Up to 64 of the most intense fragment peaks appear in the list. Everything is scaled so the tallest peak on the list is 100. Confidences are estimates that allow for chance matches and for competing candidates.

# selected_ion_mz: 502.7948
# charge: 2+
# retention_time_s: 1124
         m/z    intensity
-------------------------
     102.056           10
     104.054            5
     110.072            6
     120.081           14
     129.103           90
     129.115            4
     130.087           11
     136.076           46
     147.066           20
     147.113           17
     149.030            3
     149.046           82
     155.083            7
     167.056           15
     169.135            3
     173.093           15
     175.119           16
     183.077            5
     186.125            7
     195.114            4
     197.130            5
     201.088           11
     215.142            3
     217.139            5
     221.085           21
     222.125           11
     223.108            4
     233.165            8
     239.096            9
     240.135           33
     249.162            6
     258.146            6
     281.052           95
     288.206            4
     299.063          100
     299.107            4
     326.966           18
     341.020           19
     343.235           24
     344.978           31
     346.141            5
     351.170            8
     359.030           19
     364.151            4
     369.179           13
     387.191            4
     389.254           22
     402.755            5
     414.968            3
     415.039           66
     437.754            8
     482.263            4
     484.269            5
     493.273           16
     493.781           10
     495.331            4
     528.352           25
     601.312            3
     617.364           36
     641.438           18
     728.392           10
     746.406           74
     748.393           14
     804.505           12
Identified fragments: {"y1": 147.11, "y3": 343.24, "y5": 528.35, "y6": 641.44, "y7": 804.51, "y7 2+": 402.76, "b2": 201.09, "b3": 364.15, "y1-H2O": 129.10, "y1-NH3": 130.09, "b2-H2O": 183.08, "b3-H2O": 346.14, "a1": 102.06, "a2": 173.09, "Y immonium": 136.08}
Top hit: EAYLGKPVK
Probability: 75%
Alternatives: another sequence or form (confidence 25%)
Observed mass: 1003.575 Da

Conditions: The specimen is from Saccharomyces cerevisiae. Recorded for this sample: material: mitochondria; genotype: wild type; method: Orbitrap Exploris 480, DDA positive mode. The digesting enzyme was trypsin. Method used for fragmentation: HCD.